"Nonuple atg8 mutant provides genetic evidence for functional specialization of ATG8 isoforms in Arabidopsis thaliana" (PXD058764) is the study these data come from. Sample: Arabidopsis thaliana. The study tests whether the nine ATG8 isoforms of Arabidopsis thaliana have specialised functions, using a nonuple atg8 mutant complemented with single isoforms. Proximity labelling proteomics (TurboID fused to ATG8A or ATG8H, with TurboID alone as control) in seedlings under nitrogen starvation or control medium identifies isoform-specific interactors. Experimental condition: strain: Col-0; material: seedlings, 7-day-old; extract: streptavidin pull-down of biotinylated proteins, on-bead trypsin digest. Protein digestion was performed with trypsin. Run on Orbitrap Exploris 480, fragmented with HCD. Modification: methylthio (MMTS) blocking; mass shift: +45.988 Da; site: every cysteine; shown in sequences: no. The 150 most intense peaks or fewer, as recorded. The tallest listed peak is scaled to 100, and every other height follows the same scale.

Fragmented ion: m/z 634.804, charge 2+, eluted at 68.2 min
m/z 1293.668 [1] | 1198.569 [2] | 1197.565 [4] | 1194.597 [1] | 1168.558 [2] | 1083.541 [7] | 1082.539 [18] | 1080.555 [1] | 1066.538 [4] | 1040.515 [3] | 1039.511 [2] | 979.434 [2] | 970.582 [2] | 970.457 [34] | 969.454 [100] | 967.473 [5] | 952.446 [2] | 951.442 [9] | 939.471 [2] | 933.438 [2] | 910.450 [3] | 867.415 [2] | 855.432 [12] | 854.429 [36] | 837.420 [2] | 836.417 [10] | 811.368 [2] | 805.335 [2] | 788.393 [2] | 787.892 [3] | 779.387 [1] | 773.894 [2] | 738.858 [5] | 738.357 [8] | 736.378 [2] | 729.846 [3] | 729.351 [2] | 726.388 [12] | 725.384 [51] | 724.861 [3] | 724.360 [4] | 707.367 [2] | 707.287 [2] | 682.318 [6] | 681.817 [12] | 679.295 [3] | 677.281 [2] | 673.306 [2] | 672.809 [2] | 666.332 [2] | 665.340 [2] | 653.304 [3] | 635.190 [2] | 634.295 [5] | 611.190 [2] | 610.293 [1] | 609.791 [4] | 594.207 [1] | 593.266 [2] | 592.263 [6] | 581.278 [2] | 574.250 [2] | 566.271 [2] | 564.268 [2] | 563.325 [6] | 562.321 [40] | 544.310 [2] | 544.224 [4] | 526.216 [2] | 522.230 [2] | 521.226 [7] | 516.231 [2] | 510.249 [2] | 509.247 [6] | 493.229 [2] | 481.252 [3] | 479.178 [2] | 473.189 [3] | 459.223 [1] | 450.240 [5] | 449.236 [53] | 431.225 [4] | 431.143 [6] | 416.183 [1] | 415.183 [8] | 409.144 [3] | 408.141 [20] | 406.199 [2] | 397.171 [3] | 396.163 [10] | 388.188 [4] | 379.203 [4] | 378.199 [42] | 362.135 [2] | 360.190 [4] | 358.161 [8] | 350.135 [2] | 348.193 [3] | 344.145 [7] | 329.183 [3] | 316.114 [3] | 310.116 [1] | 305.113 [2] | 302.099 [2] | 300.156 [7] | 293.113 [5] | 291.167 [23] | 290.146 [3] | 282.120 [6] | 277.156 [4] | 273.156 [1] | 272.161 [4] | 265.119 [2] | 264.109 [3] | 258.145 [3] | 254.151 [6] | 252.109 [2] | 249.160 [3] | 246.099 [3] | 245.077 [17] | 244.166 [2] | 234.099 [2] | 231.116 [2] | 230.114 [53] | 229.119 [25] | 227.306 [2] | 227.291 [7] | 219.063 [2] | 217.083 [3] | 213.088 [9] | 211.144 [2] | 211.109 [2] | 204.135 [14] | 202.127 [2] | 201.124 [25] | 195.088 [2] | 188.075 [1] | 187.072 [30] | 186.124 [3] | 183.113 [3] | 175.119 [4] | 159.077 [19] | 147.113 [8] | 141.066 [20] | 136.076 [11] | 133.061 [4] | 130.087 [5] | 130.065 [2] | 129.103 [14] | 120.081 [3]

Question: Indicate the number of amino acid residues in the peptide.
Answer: It has 12 residues.

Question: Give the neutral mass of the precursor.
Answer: Evaluating 2 × (m/z − 1.00728) gives 1267.593 Da.

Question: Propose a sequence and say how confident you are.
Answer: ADIDEYLASSGK (confidence 0.99)

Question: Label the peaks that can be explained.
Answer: [(969.45, "y9"), (449.24, "y5"), (725.38, "y7"), (378.20, "y4"), (562.32, "y6"), (854.43, "y8"), (970.46, "y9 iso1"), (187.07, "b2"), (201.12, "internal-DI-CO"), (229.12, "internal-DI"), (291.17, "y3"), (408.14, "internal-DEY"), (159.08, "a2"), (1082.54, "y10"), (245.08, "internal-DE"), (204.14, "y2"), (129.10, "y1-H2O"), (855.43, "y8 iso1"), (726.39, "y7 iso1"), (136.08, "immonium Y"), (836.42, "y8-H2O"), (951.44, "y9-H2O"), (147.11, "y1"), (415.18, "b4"), (358.16, "internal-IDE"), (521.23, "internal-IDEY"), (1083.54, "y10 iso1"), (344.15, "internal-DID"), (300.16, "b3"), (563.33, "y6 iso1"), (450.24, "y5 iso1"), (293.11, "internal-EY"), (130.09, "y1-NH3"), (277.16, "internal-YL"), (272.16, "a3"), (388.19, "internal-EYL-H2O"), (360.19, "y4-H2O"), (379.20, "y4 iso1"), (431.23, "y5-H2O"), (1197.57, "y11"), (544.22, "b5"), (679.30, "a6"), (409.14, "internal-DEY iso1"), (186.12, "y2-H2O"), (348.19, "internal-YLA"), (473.19, "internal-DIDE"), (249.16, "internal-YL-CO"), (217.08, "internal-DE-CO"), (1198.57, "y11 iso1"), (952.45, "y9-H2O iso1"), (837.42, "y8-H2O iso1"), (707.29, "b6"), (526.22, "b5-H2O"), (544.31, "y6-H2O"), (516.23, "a5"), (406.20, "internal-EYL"), (265.12, "internal-EY-CO"), (202.13, "internal-DI-CO iso1"), (522.23, "internal-IDEY iso1"), (707.37, "y7-H2O"), (273.16, "y3-H2O"), (416.18, "b4 iso1"), (188.08, "b2 iso1")]

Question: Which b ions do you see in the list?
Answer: b2, b3, b4, b5 and b6.